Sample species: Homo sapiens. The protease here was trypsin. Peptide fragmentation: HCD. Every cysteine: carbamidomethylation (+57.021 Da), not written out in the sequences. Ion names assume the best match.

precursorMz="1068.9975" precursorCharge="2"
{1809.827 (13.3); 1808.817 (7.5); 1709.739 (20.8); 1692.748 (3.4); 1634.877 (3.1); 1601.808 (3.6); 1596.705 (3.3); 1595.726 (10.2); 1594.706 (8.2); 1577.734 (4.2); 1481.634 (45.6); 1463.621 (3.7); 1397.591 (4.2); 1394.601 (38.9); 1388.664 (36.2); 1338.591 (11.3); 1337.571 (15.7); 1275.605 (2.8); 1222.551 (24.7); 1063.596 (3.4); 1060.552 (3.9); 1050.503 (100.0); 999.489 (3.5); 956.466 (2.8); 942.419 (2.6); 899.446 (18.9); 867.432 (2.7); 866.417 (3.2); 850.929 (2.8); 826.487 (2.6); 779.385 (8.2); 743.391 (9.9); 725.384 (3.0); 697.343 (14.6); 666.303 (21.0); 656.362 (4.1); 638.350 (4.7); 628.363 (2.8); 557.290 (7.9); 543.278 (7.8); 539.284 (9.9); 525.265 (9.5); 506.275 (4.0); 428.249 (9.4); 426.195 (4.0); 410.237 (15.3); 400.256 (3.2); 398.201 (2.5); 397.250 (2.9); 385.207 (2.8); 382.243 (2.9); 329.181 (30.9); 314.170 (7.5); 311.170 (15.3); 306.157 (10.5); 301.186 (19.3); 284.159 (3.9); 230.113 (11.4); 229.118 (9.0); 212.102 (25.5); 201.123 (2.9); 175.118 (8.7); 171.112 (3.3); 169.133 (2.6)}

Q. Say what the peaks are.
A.
  171.112 int(AV)
  175.118 y1
  201.123 int(LS)
  212.102 b3-H2O
  229.118 int(DL)
  230.113 b3
  301.186 a4
  306.157 y2
  311.170 b4-H2O
  314.170 int(VVD)
  329.181 b4
  385.207 int(AVVD)
  400.256 a5
  410.237 b5-H2O
  428.249 b5
  506.275 y4
  525.265 b6-H2O
  543.278 b6
  628.363 a7
  638.350 b7-H2O
  656.362 b7
  666.303 y5
  725.384 b8-H2O
  743.391 b8
  779.385 y6
  866.417 y7
  1050.503 y9
  1222.551 y11
  1337.571 y12
  1394.601 y13
  1463.621 y14-H2O
  1481.634 y14
  1594.706 y15
  1709.739 y16
  1808.817 y17
  1809.827 y17 isotope

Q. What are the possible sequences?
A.
  GTAVVDLSGN(deam)GDPSSICTVMR: 0.99